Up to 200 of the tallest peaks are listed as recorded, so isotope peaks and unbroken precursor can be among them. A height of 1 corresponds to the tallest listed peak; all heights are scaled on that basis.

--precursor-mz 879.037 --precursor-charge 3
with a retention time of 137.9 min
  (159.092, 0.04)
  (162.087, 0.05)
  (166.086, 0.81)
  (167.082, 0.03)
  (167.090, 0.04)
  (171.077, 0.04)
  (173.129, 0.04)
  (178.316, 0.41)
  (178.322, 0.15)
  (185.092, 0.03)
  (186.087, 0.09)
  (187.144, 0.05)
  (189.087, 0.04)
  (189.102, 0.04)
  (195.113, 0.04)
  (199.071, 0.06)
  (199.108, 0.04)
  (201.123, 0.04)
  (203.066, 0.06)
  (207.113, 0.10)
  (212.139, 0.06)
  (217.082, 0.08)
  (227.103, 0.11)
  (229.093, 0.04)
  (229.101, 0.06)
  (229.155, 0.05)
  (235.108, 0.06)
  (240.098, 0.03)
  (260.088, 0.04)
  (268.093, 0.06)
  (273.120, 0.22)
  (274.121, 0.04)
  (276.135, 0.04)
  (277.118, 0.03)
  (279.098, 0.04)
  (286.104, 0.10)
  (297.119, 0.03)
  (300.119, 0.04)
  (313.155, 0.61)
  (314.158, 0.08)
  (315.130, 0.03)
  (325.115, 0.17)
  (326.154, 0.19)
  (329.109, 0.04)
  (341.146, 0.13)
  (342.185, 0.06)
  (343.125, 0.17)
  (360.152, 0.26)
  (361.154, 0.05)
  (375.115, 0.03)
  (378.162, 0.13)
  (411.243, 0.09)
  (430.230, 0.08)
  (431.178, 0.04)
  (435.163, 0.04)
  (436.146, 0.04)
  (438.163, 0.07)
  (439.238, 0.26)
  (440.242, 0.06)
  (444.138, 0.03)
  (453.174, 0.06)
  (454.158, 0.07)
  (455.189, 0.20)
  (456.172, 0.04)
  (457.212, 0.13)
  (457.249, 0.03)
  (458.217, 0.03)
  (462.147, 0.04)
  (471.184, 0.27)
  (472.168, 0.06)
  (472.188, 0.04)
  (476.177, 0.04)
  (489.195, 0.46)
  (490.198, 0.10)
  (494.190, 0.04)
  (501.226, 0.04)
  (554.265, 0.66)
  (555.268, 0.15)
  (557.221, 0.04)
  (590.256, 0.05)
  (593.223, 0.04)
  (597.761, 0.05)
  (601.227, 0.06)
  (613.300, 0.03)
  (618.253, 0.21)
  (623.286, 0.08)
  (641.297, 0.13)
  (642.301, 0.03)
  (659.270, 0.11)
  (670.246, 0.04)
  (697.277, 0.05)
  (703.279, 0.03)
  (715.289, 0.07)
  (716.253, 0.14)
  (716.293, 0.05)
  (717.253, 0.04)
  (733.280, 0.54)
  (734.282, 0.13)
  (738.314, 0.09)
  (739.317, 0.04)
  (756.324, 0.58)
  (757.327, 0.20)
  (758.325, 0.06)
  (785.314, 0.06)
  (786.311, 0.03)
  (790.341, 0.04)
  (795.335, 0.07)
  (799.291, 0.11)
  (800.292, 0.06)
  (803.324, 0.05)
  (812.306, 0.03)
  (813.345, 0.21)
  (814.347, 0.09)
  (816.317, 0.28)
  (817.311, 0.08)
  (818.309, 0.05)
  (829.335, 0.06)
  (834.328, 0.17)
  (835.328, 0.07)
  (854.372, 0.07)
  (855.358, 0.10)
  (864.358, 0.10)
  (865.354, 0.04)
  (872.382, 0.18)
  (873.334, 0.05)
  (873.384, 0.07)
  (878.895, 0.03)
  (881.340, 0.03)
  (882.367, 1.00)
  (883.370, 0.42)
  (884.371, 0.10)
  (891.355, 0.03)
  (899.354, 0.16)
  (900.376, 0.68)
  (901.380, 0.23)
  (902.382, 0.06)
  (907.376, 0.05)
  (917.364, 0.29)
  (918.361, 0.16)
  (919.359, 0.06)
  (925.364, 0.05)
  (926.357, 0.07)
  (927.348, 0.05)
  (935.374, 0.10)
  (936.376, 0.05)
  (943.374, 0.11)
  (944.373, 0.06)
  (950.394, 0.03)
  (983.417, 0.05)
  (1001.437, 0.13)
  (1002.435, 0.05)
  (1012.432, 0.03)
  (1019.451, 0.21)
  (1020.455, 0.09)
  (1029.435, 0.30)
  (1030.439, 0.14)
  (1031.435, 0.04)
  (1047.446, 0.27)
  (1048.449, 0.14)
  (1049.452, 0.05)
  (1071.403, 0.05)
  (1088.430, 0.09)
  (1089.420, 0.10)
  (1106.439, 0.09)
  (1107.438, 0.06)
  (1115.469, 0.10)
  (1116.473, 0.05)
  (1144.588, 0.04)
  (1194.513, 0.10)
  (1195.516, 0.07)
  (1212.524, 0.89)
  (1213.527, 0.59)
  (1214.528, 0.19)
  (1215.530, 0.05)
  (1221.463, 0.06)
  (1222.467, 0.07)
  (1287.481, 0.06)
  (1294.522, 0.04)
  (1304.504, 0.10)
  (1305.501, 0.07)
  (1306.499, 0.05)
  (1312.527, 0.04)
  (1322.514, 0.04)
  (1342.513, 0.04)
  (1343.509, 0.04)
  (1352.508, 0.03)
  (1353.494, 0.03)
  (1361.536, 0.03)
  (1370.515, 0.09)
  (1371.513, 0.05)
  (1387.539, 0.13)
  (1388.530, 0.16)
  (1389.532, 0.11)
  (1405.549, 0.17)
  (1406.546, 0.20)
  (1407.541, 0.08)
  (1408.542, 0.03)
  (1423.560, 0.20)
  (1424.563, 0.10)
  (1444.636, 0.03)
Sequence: ESSGQPENNYN[Deamidated]TTPPMLDSDGSFF, medium or ESSGQPENNYNTTPPMLDSDGSFF at M+1, very low
Organism: Homo sapiens | Precursor neutral mass: 2634.089 Da
Assignments (top candidate):
1212.524  y11
166.086  y1
554.265  internal-PPMLD
313.155  y2
1213.527  y11 M+1
733.280  internal-PENNYN[Deamidated]
489.195  b5
471.184  b5-H2O
360.152  internal-SSGQ
439.238  internal-PPML
273.120  internal-SGQ
618.253  internal-PENNY
1406.546  b13-NH3
1423.560  b13
455.189  internal-PENN
1214.528  y11 M+2
326.154  internal-PPM
343.125  b4-H2O
1405.549  b13-H2O
555.268  internal-PPMLD M+1
734.282  internal-PENNYN[Deamidated] M+1
341.146  internal-PEN
641.297  internal-PPMLDS
457.212  y4
943.374  b9
659.270  y6
1194.513  y11-H2O
286.104  b3-H2O
1115.469  y10
1089.420  b10-NH3
1424.563  b13 M+1
1304.504  b12-H2O
490.198  b5 M+1
1106.439  b10
1088.430  b10-H2O
1407.541  b13-NH3 M+1
217.082  b2
314.158  y2 M+1
1305.501  b12-H2O M+1
1195.516  y11-H2O M+1
715.289  b7
926.357  b9-NH3
1222.467  b11 M+1
199.071  b2-H2O
944.373  b9 M+1
1221.463  b11
342.185  internal-PML
472.168  b5-NH3
829.335  b8
440.242  internal-PPML M+1
1107.438  b10 M+1
716.293  b7 M+1
1306.499  b12-H2O M+2
925.364  b9-H2O
1116.473  y10 M+1
361.154  internal-SSGQ M+1
1215.530  y11 M+3
697.277  b7-H2O
494.190  internal-NYN[Deamidated]T
260.088  internal-SDG
167.090  y1 M+1
472.188  b5-H2O M+1
431.178  internal-LDSD
1294.522  a12
189.087  a2
1322.514  b12
274.121  internal-SGQ M+1
1408.542  b13-NH3 M+2
458.217  y4 M+1
642.301  internal-PPMLDS M+1
375.115  internal-DSDG
812.306  b8-NH3

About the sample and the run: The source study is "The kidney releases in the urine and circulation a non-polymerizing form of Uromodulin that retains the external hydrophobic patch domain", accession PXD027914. The biological source of the sample is Homo sapiens. Enzyme: chymotrypsin. Fragmentation technique: HCD.